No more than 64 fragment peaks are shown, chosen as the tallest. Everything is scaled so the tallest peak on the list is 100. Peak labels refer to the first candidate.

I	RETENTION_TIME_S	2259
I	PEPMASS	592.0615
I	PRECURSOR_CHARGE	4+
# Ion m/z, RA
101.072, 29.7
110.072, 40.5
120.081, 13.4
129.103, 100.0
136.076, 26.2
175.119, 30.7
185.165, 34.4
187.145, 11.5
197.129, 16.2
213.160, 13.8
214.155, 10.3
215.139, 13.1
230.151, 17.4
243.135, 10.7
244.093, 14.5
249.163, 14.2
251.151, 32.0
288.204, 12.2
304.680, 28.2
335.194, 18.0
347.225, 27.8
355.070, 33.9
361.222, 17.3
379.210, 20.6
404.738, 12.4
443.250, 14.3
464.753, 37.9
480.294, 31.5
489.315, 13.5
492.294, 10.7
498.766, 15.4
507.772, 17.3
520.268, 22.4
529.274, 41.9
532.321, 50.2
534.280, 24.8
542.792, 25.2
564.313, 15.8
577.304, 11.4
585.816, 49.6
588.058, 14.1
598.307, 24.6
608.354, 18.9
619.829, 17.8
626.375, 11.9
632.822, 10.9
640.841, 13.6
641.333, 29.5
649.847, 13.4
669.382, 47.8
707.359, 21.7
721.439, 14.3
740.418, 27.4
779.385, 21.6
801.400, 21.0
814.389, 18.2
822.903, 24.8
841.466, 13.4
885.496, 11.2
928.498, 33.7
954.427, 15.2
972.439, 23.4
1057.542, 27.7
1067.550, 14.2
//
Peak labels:
y4 532.321
y10^2 585.816
y5 669.382
y9^2 529.274
imm H 110.072
y8^2 464.753
y8 928.498
int LH 251.151
b4 480.294
y1 175.119
imm Q 101.072
y11-NH3^2 641.333
b5^2 304.680
y9 1057.542
y6 740.418
b10^2 534.280
y15^2 822.903
b11^2 598.307
y9-H2O^2 520.268
y12^2 707.359
y14^2 779.385
int LHQ 379.210
b5 608.354
y15-NH3^2 814.389
y5^2 335.194
b2 230.151
b6^2 361.222
int DQ 244.093
b6 721.439
b10 1067.550
y11-H2O^2 640.841
y11^2 649.847
y7 841.466
int LE-CO 215.139
b7^2 404.738
y2 288.204
y10-NH3^2 577.304
int LHQL 492.294
int LE 243.135
Likeliest peptide: TKLHQLSGSDQLESTAHSR[Deamidated]IR (prob. 0.99)
PTMs: citrullination on R19
Calculated monoisotopic mass: 2364.2146 Da
Precursor error: +1.0 ppm
Protein: C-Jun-amino-terminal kinase-interacting protein 4 (SPAG9, O60271)

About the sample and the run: Source species: Homo sapiens. Sample details: material: bladder tissue; method: LC-MS/MS, Q Exactive HF. Cleavage enzyme: trypsin. Spectra were acquired by HCD fragmentation.